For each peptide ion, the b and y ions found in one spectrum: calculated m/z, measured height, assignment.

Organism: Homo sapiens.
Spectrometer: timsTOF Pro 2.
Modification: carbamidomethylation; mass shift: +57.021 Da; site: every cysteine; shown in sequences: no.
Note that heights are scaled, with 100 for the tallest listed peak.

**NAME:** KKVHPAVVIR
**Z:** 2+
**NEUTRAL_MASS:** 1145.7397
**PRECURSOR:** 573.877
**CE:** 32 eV
Ion m/z	RA	assignment
257.197	9	b2
356.266	9	b3
387.271	18	y3
486.340	9	y4
493.325	18	b4
557.377	13	y5
590.377	2	b5
654.430	100	y6
661.414	5	b6
760.483	5	b7
791.489	22	y7
859.551	5	b8
890.557	23	y8
972.635	2	b9
1018.652	1	y9

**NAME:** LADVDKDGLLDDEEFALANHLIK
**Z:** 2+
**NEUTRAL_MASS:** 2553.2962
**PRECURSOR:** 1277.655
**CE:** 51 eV
Ion m/z	RA	assignment
510.340	74	y4
757.373	89	b7
1040.562	31	b10
1270.616	14	b12
1284.695	53	y11
1399.722	17	y12
1528.701	100	b14

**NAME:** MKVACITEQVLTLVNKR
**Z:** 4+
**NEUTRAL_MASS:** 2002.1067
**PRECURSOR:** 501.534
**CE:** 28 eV
Ion m/z	RA	assignment
417.257	49	y3
516.325	44	y4
629.409	65	y5
650.883	100	y11++
730.457	73	y6
843.541	78	y7

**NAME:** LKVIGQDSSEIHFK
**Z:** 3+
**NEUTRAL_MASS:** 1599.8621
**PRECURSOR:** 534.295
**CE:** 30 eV
Ion m/z	RA	assignment
242.186	44	b2
294.181	29	y2
341.255	44	b3
380.703	70	y6++
421.243	19	b8++
431.240	100	y3
454.339	26	b4
511.360	54	b5
529.280	30	b10++
544.324	21	y4
545.762	45	y9++
574.273	37	y10++
639.419	25	b6
673.367	49	y5
754.446	36	b7
760.399	48	y6
841.478	49	b8
847.431	34	y7
962.458	43	y8
1057.552	17	b10
1090.516	44	y9
1147.538	26	y10
1170.636	16	b11
1260.622	19	y11

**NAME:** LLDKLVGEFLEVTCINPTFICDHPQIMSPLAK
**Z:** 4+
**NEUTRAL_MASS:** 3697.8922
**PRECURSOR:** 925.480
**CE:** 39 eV
Ion m/z	RA	assignment
428.287	100	y4
470.297	26	b4
508.295	47	b9++
515.319	74	y5
564.837	61	b10++
583.381	80	b5
629.358	52	b11++
646.359	31	y6
678.892	51	b12++
682.450	53	b6
698.839	22	y12++
729.416	78	b13++
755.381	11	y13++
828.915	68	y14++
865.974	72	b15++
868.514	24	b8
879.439	47	y15++
927.966	98	y16++
984.555	45	y9
984.987	69	y17++
1015.582	10	b9
1041.529	99	y18++
1121.545	50	y19++
1128.666	38	b10
1152.121	49	b20++
1172.068	39	y20++
1221.603	70	y21++
1236.641	21	y11
1257.709	27	b11
1286.124	28	y22++
1356.777	47	b12
1396.671	10	y12
1457.825	12	b13
1509.755	66	y13
1617.856	25	b14

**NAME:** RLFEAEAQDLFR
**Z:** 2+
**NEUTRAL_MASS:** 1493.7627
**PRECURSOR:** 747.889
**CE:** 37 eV
Ion m/z	RA	assignment
435.271	54	y3
546.303	71	b4
550.298	41	y4
617.341	41	b5
746.383	34	b6
749.394	39	y6
878.437	79	y7
949.474	64	y8
1060.506	100	b9
1173.590	97	b10
1225.585	16	y10
1320.658	80	b11